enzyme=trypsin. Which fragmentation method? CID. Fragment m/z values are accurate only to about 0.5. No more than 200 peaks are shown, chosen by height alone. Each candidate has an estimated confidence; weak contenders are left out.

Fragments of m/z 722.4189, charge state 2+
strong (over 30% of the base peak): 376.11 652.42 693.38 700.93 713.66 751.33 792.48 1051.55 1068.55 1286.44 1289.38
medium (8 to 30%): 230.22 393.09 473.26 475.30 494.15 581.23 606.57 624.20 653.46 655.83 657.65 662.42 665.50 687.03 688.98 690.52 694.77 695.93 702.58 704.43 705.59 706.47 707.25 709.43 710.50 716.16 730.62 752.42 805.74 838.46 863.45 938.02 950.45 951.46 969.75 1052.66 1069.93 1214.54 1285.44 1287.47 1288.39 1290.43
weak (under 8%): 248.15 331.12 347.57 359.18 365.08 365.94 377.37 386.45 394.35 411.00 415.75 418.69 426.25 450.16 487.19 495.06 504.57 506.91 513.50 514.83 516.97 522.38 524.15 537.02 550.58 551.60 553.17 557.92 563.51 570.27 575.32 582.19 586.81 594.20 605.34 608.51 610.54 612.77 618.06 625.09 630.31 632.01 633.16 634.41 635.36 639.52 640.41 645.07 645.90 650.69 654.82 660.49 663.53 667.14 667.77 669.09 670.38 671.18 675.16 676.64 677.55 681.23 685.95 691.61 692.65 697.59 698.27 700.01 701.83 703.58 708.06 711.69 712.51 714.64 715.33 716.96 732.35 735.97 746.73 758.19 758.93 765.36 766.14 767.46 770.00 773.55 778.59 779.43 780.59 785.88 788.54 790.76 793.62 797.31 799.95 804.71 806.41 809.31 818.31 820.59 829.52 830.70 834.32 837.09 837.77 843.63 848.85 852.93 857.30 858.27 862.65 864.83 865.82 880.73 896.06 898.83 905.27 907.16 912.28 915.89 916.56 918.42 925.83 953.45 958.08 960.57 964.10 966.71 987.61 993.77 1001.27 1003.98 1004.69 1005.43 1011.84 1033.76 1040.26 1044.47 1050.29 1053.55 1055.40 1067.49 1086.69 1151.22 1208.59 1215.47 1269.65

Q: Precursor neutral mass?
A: In daltons, 1442.823, from (m/z − 1.00728) × 2.

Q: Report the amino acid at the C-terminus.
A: K, that is, lysine.

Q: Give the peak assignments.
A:
- 376.11: y1
- 393.09: b1
- 475.30: y2
- 494.15: b2
- 495.06: b2 iso1
- 581.23: b3
- 582.19: b3 iso1
- 606.57: y3
- 652.42: b4
- 653.46: b4 iso1
- 693.38: y4
- 713.66: p-H2O++
- 751.33: b5
- 752.42: b5 iso1
- 792.48: y5
- 793.62: y5 iso1
- 838.46: b6
- 863.45: y6
- 950.45: y7
- 1051.55: y8
- 1052.66: y8 iso1
- 1068.55: b8

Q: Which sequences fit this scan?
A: [TMT6plex]-YTSAVSMVK[TMT6plex] (confidence 99%)

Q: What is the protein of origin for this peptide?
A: Coenzyme Q-binding protein COQ10 homolog A, mitochondrial (COQ10A, Q96MF6, Homo sapiens), residues 145 to 153; the same sequence is also encoded elsewhere (other genes: 1).

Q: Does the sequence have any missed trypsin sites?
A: Missed sites: 0.